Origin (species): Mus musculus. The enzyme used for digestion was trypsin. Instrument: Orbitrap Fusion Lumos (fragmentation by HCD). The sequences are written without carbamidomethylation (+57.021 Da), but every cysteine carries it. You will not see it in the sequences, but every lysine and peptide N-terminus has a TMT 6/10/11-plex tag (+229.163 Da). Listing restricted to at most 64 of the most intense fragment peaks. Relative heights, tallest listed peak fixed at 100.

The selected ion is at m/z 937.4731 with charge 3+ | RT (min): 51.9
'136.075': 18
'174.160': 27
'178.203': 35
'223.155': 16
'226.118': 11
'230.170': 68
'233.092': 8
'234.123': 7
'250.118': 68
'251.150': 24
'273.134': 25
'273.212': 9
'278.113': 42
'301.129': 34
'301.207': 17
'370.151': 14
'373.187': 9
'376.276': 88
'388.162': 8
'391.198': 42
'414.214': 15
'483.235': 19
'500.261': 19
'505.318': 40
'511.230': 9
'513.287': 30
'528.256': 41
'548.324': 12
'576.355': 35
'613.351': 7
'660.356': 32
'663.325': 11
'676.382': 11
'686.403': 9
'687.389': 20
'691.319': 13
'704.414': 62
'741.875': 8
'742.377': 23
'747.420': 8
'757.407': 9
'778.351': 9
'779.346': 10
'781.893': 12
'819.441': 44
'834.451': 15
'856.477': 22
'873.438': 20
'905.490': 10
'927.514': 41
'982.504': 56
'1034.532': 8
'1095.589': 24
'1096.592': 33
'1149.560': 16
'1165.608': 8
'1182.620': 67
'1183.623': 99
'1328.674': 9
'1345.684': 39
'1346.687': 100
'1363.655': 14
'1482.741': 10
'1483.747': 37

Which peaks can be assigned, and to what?
y1 +K = 376.276; y3 +GD = 548.324; y4 +Q = 676.382; y5 +A = 747.420; y6 +S = 834.451; y7 +A = 905.490; y8 +E = 1034.532; y9 +D = 1149.560; y11 +DV = 1363.655; b1 +A = 301.207; b3 +PD = 513.287; b4 +F = 660.356; b5 +P = 757.407; b6 +V = 856.477; b7 +A = 927.514; b13++ = 781.893; a1 = 273.212; tag ion = 230.170

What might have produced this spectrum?
APDFPVAPQSHADVDEASAQGDK (prob. 0.99)

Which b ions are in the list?
b1, b3, b4, b5, b6, b7 and b13.

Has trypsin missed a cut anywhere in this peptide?
Missed cleavages: none.

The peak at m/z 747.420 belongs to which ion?
m/z 747.420 is y5: the last 5 residues (AQGDK), charge 1+.